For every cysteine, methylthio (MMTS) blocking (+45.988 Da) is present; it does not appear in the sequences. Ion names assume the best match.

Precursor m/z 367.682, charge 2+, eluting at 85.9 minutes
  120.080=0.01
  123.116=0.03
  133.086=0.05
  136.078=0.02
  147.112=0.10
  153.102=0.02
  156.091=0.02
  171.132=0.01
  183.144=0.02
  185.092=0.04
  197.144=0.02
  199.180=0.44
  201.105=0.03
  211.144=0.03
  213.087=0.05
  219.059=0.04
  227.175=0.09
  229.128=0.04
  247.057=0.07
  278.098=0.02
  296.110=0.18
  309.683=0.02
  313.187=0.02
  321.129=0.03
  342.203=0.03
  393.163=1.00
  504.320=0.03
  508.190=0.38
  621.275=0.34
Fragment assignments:
199.180  a_2
227.175  b_2
342.203  b_3
393.163  y_4
508.190  y_5
621.275  y_6
Hits: {"LIDTDTG": "moderate, 70%", "other": "very low, 30%"}
Observed mass: 733.349 Da

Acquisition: Sample species: Heligmosomoides polygyrus bakeri. Sample conditions: material: excretory-secretory products; time: L4 stage (6 days post infection). Proteins were subjected to digestion with trypsin. Instrument: LTQ Orbitrap Elite.